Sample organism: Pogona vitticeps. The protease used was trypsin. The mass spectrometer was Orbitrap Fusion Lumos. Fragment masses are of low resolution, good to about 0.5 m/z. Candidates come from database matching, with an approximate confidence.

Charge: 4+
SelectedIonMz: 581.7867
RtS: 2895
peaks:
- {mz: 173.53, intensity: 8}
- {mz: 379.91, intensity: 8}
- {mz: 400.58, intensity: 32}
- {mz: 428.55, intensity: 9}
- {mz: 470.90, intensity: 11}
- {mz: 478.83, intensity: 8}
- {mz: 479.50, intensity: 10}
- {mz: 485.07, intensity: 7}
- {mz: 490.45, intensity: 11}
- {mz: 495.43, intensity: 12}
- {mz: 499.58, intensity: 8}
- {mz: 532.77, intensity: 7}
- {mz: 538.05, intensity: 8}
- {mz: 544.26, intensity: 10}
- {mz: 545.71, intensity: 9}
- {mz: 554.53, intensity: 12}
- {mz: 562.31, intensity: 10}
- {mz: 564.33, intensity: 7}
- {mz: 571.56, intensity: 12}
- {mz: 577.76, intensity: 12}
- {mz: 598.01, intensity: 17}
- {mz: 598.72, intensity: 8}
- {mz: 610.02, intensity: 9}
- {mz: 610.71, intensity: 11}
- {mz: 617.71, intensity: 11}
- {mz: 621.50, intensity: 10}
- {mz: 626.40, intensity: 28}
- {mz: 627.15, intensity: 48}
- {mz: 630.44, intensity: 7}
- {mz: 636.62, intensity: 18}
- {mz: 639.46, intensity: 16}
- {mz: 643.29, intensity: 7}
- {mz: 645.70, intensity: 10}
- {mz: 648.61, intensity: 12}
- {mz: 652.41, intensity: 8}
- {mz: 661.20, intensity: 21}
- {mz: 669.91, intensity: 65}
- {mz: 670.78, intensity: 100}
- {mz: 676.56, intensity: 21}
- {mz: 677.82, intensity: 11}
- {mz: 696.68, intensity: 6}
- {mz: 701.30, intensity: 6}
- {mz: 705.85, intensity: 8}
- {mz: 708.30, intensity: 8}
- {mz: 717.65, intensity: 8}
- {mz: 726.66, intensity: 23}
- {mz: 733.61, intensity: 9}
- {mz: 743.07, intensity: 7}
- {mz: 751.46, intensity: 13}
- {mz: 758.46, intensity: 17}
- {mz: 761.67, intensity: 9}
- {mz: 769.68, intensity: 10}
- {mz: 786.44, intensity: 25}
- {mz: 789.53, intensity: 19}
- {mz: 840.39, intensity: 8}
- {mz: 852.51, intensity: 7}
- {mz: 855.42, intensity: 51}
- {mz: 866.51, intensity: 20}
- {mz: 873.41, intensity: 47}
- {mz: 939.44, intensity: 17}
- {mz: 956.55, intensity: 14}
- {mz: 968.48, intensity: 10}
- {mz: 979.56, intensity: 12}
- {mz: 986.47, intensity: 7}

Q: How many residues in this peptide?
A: The peptide is 21 residues long.

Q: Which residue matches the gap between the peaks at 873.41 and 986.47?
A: Subtraction gives 113.06, which matches the residue mass of leucine or isoleucine (L/I) (113.08).

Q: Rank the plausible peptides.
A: DLHESGFSLSGSQIDDHVPKR
P(correct): 99%

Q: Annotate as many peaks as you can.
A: 400.58 = y3 | 490.45 = y8 2+ | 495.43 = b4 | 499.58 = y4 | 564.33 = b5-H2O | 577.76 = parent-H2O 4+ | 598.01 = y10 2+ | 626.40 = y11 2+ | 636.62 = y5 | 639.46 = b6 | 669.91 = y12 2+ | 726.66 = y13 2+ | 751.46 = y6 | 758.46 = a7 | 786.44 = b7 | 855.42 = b8-H2O | 866.51 = y7 | 873.41 = b8 | 968.48 = b9-H2O | 979.56 = y8 | 986.47 = b9

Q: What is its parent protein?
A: Dihydropyrimidinase-related protein 5 isoform X1 (DPYSL5, A0ABM5F8S4), residues 531 to 551.

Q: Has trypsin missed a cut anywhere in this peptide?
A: The count is 1, after K20.